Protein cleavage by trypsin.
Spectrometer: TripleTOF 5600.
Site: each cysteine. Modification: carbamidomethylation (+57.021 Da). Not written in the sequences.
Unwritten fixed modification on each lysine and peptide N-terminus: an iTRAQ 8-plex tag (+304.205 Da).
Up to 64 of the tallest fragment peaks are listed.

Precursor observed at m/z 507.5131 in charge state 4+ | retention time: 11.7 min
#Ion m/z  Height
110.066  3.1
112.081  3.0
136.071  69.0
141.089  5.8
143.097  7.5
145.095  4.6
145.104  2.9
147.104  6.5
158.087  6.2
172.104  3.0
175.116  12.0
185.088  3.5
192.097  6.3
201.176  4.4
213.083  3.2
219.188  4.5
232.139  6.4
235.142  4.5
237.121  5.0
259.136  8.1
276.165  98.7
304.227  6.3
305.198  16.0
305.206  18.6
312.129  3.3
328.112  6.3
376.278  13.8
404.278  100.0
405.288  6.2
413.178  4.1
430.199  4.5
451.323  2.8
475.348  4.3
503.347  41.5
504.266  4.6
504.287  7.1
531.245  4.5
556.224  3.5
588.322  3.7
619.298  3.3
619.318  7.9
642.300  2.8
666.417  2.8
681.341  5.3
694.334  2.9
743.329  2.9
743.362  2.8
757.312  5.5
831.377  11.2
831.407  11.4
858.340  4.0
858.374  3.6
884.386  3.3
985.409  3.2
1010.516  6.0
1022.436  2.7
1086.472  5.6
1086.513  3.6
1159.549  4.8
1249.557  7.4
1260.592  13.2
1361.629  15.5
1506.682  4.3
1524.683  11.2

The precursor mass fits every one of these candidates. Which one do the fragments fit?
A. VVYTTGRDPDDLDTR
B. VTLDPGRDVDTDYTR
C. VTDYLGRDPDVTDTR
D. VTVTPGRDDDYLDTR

Option A, VVYTTGRDPDDLDTR. Count the b and y ions that match: 12 for A, 3 for B, 3 for C and 4 for D.

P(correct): 0.99
Identified fragments: 404.278: b1 | 276.165: y2 | 503.347: b2 | 1361.629: y12 | 376.278: a1 | 1260.592: y11 | 175.116: y1 | 831.377: y7 | 1524.683: y13 | 259.136: y2-NH3 | 504.287: y4 | 328.112: int DPD | 1159.549: y10 | 430.199: int TGRD | 475.348: a2 | 1506.682: y13-H2O | 556.224: int PDDLD | 619.298: y5 | 666.417: b3